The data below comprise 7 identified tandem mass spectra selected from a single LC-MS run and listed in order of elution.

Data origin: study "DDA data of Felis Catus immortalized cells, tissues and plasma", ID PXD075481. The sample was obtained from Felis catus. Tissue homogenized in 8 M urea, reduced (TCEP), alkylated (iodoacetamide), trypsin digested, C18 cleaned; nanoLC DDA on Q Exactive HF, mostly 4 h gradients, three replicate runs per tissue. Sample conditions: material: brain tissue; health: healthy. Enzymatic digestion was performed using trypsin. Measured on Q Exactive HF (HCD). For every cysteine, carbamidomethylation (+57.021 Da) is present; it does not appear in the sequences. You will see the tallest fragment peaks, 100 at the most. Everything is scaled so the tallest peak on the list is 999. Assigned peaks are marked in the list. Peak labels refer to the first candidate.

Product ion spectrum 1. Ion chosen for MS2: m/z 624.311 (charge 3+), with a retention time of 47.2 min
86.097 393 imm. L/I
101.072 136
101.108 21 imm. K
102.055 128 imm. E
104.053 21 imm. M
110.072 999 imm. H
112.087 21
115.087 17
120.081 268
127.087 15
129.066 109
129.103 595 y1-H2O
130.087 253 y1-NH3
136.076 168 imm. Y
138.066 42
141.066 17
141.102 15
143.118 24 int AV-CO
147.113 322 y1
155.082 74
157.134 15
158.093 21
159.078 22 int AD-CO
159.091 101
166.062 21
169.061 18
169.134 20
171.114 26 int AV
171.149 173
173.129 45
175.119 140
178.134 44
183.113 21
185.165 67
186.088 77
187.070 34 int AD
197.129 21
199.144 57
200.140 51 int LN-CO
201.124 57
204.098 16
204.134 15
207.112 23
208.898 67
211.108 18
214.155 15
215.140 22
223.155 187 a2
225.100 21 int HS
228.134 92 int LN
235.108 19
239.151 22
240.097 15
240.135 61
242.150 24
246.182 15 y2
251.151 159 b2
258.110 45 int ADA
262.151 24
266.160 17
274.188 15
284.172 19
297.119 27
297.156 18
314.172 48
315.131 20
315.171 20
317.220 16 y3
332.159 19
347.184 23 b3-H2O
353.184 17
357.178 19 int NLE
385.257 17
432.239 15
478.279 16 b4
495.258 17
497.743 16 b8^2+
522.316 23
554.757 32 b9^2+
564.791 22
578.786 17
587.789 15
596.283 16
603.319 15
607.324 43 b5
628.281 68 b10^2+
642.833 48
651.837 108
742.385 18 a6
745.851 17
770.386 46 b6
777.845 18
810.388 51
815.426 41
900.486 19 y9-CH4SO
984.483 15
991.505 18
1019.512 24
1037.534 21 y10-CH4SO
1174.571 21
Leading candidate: HLNLEYHSNM[Oxidation]IADAVK (very strong)
Precursor neutral mass: 1869.911 Da

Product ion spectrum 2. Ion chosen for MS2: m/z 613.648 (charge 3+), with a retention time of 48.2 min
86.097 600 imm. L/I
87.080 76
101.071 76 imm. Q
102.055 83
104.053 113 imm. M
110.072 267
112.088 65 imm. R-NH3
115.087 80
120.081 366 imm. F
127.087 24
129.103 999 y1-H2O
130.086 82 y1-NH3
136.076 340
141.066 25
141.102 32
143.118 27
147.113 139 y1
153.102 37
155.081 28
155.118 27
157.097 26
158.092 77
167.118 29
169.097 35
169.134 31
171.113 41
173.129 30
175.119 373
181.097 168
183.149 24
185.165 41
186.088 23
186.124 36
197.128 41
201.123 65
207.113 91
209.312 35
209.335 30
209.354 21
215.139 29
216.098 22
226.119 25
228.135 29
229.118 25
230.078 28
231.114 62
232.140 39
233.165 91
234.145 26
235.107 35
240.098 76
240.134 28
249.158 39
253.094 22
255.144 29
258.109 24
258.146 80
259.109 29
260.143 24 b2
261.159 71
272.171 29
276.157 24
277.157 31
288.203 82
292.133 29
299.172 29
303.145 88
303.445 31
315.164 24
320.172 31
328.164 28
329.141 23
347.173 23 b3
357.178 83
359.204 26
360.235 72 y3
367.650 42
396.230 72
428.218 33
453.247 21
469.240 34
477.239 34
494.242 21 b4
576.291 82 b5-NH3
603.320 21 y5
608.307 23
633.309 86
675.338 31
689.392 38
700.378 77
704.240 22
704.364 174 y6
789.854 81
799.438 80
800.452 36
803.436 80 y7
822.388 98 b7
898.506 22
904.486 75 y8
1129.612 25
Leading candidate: KMSFVNDLTVTQDGRK (very strong)
Precursor neutral mass: 1837.922 Da

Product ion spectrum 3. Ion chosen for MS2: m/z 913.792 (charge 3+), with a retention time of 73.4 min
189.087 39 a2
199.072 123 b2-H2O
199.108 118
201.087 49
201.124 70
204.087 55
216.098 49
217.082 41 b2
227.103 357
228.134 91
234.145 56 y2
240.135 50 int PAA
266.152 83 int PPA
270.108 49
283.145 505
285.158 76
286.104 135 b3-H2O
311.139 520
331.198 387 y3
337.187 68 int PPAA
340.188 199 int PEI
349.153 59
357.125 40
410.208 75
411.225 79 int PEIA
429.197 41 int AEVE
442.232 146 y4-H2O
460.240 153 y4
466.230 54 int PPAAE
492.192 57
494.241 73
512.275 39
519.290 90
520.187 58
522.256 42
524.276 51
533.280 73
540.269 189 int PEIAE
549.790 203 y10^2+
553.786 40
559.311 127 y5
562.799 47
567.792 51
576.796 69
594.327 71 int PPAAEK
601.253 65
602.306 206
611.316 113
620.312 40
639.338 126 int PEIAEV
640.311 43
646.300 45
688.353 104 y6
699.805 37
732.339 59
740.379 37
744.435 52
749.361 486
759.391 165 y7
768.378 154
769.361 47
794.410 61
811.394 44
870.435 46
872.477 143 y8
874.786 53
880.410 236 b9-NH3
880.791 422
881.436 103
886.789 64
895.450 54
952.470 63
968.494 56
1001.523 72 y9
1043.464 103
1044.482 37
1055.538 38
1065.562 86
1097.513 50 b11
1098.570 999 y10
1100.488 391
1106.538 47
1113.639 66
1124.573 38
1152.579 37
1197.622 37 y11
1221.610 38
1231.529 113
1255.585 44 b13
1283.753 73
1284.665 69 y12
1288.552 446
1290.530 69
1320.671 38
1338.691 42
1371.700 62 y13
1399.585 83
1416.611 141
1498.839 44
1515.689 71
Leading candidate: DTSPPAAEKAETGLSSVPEIAEVEPSK (very strong)
Precursor neutral mass: 2738.354 Da
Probably co-isolated: YFVQGMGYMPSASMTR/2 at m/z 913.41, with 311.14: b2 | 410.21: b3 | 494.24: y4 | 749.36: y7 | 1043.46: y9 | 1100.49: y10 | 1231.53: y11 | 1288.55: y12 | 1416.61: y13

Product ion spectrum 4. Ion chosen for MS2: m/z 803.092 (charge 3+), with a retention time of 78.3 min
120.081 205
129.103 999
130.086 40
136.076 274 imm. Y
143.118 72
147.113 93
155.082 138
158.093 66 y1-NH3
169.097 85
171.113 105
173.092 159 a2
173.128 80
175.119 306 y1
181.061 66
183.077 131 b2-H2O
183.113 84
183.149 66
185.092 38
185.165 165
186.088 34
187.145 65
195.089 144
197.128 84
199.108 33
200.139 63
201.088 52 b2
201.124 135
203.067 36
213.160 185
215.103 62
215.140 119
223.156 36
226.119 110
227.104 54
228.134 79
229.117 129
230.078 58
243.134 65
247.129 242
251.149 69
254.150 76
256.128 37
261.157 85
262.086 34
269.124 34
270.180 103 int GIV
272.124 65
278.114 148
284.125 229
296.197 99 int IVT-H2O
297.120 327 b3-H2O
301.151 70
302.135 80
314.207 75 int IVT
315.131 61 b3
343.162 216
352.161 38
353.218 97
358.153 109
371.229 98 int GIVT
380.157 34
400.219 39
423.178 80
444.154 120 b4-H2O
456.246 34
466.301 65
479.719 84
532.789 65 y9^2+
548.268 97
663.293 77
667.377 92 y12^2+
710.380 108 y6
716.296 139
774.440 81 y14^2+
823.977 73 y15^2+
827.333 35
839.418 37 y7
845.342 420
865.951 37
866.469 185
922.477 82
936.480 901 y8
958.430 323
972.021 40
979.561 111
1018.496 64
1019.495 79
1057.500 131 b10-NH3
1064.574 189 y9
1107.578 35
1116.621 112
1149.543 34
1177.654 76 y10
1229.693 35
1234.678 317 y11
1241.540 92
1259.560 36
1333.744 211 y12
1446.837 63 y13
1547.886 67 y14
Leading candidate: EANM[Oxidation]EGIVTIVGLKPETTYAVR (very strong)
Precursor neutral mass: 2406.254 Da
Probably co-isolated: LDNLMLELDGTENK/2 at m/z 802.91, with 147.11: y1 | 229.12: b2 | 261.16: y2 | 343.16: b3 | 456.25: b4 | 548.27: y5 | 663.29: y6 | 1149.54: y10

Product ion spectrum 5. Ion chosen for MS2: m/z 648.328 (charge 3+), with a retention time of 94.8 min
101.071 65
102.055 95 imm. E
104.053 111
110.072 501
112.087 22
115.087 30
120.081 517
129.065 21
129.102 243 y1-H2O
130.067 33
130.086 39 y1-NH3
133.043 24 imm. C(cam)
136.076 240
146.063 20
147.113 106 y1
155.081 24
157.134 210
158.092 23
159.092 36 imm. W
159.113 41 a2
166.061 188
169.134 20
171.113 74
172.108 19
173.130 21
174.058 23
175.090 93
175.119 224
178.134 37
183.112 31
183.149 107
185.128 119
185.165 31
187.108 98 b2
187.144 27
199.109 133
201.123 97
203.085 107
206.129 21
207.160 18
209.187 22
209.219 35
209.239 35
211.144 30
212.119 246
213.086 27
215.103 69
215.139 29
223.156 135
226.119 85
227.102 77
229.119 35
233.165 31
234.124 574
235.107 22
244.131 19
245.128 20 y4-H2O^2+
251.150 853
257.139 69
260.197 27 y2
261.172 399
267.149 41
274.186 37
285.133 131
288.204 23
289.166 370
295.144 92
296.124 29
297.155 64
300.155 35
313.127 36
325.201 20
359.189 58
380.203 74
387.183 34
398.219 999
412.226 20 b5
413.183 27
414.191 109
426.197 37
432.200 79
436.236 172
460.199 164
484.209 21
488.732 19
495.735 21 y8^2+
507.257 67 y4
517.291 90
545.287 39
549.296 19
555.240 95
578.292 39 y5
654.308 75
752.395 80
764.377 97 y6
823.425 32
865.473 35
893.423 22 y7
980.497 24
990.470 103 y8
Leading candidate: VSPGAAEEVLPEWASCLK (strong)
Precursor neutral mass: 1941.962 Da

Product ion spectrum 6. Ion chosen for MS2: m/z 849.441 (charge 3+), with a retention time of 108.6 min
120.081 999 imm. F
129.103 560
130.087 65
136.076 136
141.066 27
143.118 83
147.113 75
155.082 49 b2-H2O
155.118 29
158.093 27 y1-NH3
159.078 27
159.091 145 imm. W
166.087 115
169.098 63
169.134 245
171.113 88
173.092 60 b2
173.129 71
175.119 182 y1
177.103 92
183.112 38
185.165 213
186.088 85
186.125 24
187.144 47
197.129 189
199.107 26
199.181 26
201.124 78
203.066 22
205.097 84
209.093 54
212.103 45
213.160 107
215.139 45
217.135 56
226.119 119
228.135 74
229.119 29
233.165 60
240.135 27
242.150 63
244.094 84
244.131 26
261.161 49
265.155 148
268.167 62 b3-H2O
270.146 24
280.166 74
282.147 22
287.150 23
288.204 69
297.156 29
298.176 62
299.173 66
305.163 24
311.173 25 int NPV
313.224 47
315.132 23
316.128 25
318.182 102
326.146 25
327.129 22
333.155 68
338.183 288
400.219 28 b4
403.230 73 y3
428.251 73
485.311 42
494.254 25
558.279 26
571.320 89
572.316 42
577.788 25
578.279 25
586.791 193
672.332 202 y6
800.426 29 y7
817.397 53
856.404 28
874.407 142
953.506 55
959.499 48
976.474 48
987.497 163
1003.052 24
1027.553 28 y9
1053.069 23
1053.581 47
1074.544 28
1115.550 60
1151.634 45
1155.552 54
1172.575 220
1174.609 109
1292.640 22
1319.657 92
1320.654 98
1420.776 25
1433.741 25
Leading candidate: ATLNPVWNETFVFNLKPGDVER (strong)
Precursor neutral mass: 2545.301 Da

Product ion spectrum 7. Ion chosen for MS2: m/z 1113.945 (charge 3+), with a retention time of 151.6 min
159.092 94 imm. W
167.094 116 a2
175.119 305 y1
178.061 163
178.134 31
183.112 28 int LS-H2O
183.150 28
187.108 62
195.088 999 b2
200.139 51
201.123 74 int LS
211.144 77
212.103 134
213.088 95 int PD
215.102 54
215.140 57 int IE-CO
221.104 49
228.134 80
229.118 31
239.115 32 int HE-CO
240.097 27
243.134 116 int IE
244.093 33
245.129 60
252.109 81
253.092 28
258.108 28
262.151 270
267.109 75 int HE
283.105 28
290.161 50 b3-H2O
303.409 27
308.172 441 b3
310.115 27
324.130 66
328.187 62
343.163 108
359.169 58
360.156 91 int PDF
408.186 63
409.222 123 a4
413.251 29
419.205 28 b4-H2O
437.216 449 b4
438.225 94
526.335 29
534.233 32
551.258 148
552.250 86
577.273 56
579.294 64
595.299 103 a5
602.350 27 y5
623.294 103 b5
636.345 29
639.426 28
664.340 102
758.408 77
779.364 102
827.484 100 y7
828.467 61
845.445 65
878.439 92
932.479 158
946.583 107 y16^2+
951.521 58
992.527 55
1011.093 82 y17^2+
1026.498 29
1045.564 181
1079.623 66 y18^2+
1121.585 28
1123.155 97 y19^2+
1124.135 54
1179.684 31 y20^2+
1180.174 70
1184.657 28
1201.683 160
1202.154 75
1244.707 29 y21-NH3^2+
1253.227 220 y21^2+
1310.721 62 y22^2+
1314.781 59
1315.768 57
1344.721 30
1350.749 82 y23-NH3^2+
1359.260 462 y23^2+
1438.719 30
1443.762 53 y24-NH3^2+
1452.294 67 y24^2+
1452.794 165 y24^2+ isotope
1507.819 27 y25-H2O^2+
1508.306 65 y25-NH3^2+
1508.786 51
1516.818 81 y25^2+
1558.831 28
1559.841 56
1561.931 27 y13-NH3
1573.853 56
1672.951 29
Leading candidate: GHIEWPDFLSHESLLLLQQLRPQNSLLR (very strong)
Precursor neutral mass: 3338.813 Da